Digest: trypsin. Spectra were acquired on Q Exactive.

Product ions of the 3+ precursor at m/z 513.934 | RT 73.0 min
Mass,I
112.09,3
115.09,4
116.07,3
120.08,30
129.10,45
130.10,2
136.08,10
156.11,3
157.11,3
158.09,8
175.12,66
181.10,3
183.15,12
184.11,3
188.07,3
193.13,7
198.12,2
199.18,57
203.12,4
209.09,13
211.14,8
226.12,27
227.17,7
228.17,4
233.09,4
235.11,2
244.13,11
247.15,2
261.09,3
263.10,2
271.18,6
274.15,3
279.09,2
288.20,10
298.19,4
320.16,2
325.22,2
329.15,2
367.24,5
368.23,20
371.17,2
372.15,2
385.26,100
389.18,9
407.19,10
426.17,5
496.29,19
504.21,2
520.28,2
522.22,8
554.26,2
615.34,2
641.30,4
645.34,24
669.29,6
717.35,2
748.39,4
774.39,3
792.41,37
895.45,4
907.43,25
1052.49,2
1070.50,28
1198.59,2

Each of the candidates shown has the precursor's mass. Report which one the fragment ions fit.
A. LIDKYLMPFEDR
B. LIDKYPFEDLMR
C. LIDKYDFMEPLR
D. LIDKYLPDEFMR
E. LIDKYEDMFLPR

Answer: C
Looking at matched b and y ions, we get 5 for A, 5 for B, 12 for C, 5 for D and 7 for E.

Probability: 99%
Labelled peaks:
- 112.09: immonium R-NH3
- 120.08: immonium F
- 136.08: immonium Y
- 157.11: y1-H2O
- 158.09: y1-NH3
- 175.12: y1
- 183.15: int(PL-CO)
- 193.13: y3^2
- 199.18: a2
- 211.14: int(PL)
- 227.17: b2
- 233.09: int(ME-CO)
- 235.11: int(DF-CO)
- 244.13: int(DK)
- 261.09: int(ME)
- 263.10: int(DF)
- 271.18: y2-NH3
- 288.20: y2
- 367.24: y3-H2O
- 368.23: y3-NH3
- 385.26: y3
- 407.19: int(DKY)
- 426.17: int(YDF)
- 496.29: y4-H2O
- 522.22: int(DKYD)
- 554.26: int(KYDF)
- 615.34: b5-H2O
- 645.34: y5
- 748.39: b6
- 774.39: y6-H2O
- 792.41: y6
- 895.45: b7
- 907.43: y7
- 1052.49: y8-H2O
- 1070.50: y8
- 1198.59: y9